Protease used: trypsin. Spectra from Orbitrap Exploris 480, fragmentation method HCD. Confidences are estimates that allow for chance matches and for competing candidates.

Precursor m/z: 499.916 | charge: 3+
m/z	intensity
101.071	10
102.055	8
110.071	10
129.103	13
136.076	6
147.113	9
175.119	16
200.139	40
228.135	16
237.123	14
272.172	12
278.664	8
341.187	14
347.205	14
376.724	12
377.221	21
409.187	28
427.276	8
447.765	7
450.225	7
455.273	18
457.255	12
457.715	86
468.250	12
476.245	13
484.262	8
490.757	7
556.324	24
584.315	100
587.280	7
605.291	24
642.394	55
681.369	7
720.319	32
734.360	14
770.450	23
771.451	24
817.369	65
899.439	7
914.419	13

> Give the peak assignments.
- 584.315: b5
- 457.715: y8(2+)
- 817.369: y7
- 720.319: y6
- 409.187: y7(2+)
- 556.324: a5
- 605.291: y5
- 455.273: b4
- 175.119: y1
- 347.205: y3
- 341.187: b6(2+)
- 914.419: y8
- 476.245: y4
- 427.276: a4
- 102.055: immonium E
- 587.280: y5-18
- 681.369: b6

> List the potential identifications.
LRNAEPPDEETAR
Certainty: 0.99
Other possibilities: none close

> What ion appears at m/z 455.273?
mz=455.273; ion=b4; description=the first 4 residues (LRNA), charge 1+

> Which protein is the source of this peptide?
DNA-directed RNA polymerase subunit beta (rpoB, F0RA30, Cellulophaga lytica), residues 330 to 342.

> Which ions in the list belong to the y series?
y1, y3, y4, y5, y6, y7 and y8.